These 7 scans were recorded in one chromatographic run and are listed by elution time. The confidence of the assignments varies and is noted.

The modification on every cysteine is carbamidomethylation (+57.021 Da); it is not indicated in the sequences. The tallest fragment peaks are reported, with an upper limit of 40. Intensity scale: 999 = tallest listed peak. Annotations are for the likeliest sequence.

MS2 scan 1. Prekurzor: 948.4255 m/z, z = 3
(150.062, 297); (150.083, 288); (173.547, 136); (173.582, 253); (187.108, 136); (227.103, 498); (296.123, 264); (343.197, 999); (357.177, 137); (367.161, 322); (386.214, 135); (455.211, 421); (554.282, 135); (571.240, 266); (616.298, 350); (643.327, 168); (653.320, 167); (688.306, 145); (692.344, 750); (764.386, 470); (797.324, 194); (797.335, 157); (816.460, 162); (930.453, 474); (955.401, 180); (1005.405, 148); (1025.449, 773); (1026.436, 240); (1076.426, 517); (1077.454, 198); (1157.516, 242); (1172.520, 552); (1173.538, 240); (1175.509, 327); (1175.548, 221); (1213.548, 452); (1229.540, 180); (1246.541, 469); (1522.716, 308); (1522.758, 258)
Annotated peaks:
- y6, 643.327
- y12, 1213.548
- b10, 1005.405
- b11 +A, 1076.426
- b12 +V, 1175.509
- b13 +A, 1246.541
- b12-H2O, 1157.516
Putative IDs:
1. AATDEATTDEAVAPESAPAEDSAPEVEVA - tentative

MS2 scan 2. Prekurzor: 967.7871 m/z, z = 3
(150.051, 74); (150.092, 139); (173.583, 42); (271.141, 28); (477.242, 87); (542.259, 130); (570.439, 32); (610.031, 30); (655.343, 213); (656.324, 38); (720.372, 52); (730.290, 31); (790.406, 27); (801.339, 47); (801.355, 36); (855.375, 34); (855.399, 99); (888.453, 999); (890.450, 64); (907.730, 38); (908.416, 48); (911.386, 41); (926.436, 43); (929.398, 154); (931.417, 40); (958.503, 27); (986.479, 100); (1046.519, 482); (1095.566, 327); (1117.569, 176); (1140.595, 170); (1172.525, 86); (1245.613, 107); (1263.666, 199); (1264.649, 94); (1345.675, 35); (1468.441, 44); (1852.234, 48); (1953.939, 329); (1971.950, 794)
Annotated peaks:
- y5, 477.242
- y10, 888.453
- y12 +GT, 1046.519
- y13 +A, 1117.569
- y14 +Q, 1245.613
- y22, 1971.950
- y22^2+, 986.479
- b9, 801.339
- b11 +GA, 929.398
- y22-H2O, 1953.939
- b11-H2O, 911.386
- internal AQA, 271.141
Putative IDs:
1. ADAGAESQAGAPGTQGSQAQAGTPAGSVGTSGR picked at isotope +1 - fairly confident
Modifications: none; Formula: C114H186N40O49; Intensity explained: 60%; Organism: Schaalia odontolytica

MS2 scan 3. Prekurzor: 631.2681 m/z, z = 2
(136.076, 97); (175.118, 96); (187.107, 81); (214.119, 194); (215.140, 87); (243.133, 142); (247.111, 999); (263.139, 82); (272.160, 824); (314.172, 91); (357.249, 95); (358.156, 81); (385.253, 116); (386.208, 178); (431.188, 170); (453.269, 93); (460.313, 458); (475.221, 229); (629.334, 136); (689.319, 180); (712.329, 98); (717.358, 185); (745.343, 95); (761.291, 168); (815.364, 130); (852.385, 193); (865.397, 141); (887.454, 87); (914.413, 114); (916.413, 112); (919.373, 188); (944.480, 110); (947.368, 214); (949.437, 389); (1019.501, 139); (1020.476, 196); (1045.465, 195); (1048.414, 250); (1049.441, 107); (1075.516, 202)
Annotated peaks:
- y3 +HAM, 358.156
- y9, 947.368
- y10 +T, 1048.414
- b2 +VN, 214.119
Putative IDs:
1. VNTGESAMNHAM - leaning

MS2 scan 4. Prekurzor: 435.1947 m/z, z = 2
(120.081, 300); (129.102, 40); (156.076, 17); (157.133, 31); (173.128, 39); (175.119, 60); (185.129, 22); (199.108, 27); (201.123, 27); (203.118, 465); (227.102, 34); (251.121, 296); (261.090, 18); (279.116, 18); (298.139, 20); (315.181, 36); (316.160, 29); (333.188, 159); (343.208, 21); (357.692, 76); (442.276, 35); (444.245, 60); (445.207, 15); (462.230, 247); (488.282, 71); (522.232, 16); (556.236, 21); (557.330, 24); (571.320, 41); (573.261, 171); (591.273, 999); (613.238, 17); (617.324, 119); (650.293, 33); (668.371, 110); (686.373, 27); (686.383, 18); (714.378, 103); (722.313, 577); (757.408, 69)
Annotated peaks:
- y1 +R, 175.119
- y3 +GT, 333.188
- y4 +E, 462.230
- y5 +E, 591.273
- y6 +M, 722.313
- b2 +FM, 279.116
- y3-H2O, 315.181
- y3-NH3, 316.160
- y4-NH3, 445.207
- y5-H2O, 573.261
- a2, 251.121
- internal ME, 261.090
- immonium F, 120.081
Putative IDs:
1. FMEEGTR - confident
Modifications: none; Formula: C36H56N10O13S; Precursor error: -0.1 ppm; Intensity explained: 65%; Organism: Schaalia odontolytica; Peptide ends: one end was not made by the enzyme

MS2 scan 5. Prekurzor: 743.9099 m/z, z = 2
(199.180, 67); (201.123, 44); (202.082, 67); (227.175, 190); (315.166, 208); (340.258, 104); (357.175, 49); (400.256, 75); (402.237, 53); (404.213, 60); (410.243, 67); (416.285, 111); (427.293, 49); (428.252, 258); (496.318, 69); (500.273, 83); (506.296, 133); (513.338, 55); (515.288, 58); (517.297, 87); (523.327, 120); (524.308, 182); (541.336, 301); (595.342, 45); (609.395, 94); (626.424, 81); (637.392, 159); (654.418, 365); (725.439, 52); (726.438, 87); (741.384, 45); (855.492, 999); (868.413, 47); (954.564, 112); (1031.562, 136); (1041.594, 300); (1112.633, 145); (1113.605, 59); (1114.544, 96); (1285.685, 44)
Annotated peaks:
- y4, 402.237
- y9, 855.492
- y9^2+, 428.252
- y10 +V, 954.564
- y11 +S, 1041.594
- y12 +A, 1112.633
- y2-NH3, 201.123
- b4-H2O, 357.175
Putative IDs:
1. SSSLASVPGVTVSPAK - fairly confident
Modifications: none; Formula: C64H111N17O23; Precursor error: +0.9 ppm; Intensity explained: 37%; Peptide ends: one end was not made by the enzyme

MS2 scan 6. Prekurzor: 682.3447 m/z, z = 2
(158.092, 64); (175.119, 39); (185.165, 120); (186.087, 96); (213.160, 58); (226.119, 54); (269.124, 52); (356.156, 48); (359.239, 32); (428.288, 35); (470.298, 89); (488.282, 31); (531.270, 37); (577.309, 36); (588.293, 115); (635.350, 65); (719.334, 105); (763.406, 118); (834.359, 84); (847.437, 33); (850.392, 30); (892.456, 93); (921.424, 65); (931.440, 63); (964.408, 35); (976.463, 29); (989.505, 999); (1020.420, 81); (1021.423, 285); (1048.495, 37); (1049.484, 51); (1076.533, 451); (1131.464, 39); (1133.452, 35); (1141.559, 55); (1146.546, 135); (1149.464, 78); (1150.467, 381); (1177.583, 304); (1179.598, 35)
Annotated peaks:
- y1 +R, 175.119
- y3 +AI, 359.239
- y4 +E, 488.282
- y5 +F, 635.350
- y6 +Q, 763.406
- y7 +E, 892.456
- y8 +P, 989.505
- y9 +S, 1076.533
- y10 +T, 1177.583
- b2 +NA, 186.087
- b3-H2O, 269.124
- b4-H2O, 356.156
- a2, 158.092
Putative IDs:
1. NATSPEQFEAIR picked at isotope +1 - fairly confident
Modifications: none; Formula: C58H91N17O21; Intensity explained: 52%

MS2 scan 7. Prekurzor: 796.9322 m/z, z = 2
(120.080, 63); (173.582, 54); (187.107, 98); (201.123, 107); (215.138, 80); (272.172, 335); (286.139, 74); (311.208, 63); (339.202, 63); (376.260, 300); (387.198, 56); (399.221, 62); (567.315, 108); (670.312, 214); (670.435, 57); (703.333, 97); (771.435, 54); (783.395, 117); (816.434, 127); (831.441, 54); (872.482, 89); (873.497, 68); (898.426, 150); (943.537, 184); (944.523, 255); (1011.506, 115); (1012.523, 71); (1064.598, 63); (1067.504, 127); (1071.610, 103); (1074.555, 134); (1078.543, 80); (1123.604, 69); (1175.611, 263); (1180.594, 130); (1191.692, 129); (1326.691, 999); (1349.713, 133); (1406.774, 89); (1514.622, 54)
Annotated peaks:
- y3 +PDR, 387.198
- y7, 771.435
- y8 +T, 872.482
- y10 +MA, 1074.555
- y11 +T, 1175.611
- b3-H2O, 286.139
- b4-H2O, 399.221
Putative IDs:
1. TTTLTMATGLLTPDR picked at isotope +1 - fairly confident
Modifications: none; Formula: C67H118N18O24S; Intensity explained: 13%

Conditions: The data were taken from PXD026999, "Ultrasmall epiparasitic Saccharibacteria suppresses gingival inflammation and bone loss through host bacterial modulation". Taxon: Schaalia odontolytica. The study asks how association with the ultrasmall epibiont Saccharibacteria (TM7) changes its host bacterium Schaalia odontolytica XH001 and its ability to induce periodontal inflammation. Cell wall proteomes of XH001 cultures with and without the TM7 epibiont (5 biological replicates each) were compared by nanoLC-MS/MS. Experimental condition: material: cell wall; medium: brain heart infusion (BHI) broth; time: 24 h growth; extract: mutanolysin-released cell wall proteins. Protein digestion was performed with trypsin. MS/MS acquired on Orbitrap Fusion.